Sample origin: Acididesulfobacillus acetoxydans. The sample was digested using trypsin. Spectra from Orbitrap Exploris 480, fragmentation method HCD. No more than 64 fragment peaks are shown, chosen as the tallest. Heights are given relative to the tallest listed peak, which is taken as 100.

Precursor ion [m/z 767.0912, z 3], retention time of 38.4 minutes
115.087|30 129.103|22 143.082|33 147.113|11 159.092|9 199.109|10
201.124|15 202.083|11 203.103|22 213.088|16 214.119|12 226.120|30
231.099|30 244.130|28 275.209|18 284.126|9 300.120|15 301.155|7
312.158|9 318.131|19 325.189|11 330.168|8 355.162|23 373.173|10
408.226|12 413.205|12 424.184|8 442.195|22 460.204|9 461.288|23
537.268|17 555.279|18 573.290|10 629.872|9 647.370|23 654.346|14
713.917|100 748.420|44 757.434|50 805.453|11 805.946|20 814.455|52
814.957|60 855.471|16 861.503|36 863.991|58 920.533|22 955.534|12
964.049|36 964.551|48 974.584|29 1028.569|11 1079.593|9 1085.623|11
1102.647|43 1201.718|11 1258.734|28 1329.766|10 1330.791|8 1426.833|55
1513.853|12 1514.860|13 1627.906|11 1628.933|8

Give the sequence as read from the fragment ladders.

Precursor m/z 767.0912, charge 3+, neutral mass 2298.252 Da.

y series read C-terminus first; origin at water plus a proton (19.018):
y1 147.113: +128.095 = K
y2 275.209: +128.096 = K
y3 461.288: +186.079 = W
y4 647.370: +186.082 = W
y5 748.420: +101.050 = T
y6 861.503: +113.083 = L/I
y7 974.584: +113.081 = L/I
y8 1102.647: +128.063 = Q
y9 1201.718: +99.071 = V
y10 1258.734: +57.016 = G
y11 1329.766: +71.032 = A
y12 1426.833: +97.067 = P
y13 1513.853: +87.020 = S
y14 1627.906: +114.053 = N
Subtracting the last y ion from MH+: 671.35 = a stretch of undetermined residues

b ladder, read from the N-terminal end, beginning with a proton (1.007):
b2 143.082: +142.075 = possibly A + A
b3 244.130: +101.048 = T
b4 373.173: +129.043 = E
b5 460.204: +87.031 = S
b6 573.290: +113.086 = L/I

Across the two ladders, b 573.290 to the complement of y 1627.906: 99.07 = V

Together the steps give (142.075 Da)TESLVNSPAGVQLLTWWKK, with each open stretch written as its mass. Leu and Ile weigh the same, so both are written L.

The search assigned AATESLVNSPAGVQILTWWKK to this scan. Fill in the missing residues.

AA weighs 142.074, for the gap of 142.075.
Peptide mass: 2298.237 Da (calculated).

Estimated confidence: near certain
Peaks accounted for:
mz,ion
147.11,y1
275.21,y2
461.29,y3
647.37,y4
748.42,y5
861.50,y6
974.58,y7
1102.65,y8
1201.72,y9
1258.73,y10
629.87,y10++
1329.77,y11
1426.83,y12
713.92,y12++
1513.85,y13
757.43,y13++
1627.91,y14
814.46,y14++
863.99,y15++
920.53,y16++
964.05,y17++
1028.57,y18++
143.08,b2
244.13,b3
373.17,b4
460.20,b5
573.29,b6
129.10,y1-H2O
1085.62,y8-NH3
805.45,y14-H2O++
805.95,y14-NH3++
855.47,y15-NH3++
955.53,y17-NH3++
226.12,b3-H2O
355.16,b4-H2O
442.20,b5-H2O
555.28,b6-H2O
654.35,b7-H2O
115.09,a2
201.12,internal SL
202.08,internal NS
203.10,internal TE-CO
213.09,internal TE-H2O
214.12,internal VN
231.10,internal TE
300.12,internal TES-H2O
301.16,internal VNS
312.16,internal ESL-H2O
318.13,internal TES
325.19,internal PAGV
330.17,internal ESL
159.09,immonium W
814.96,y14++ M+1
964.55,y17++ M+1
1514.86,y13 M+1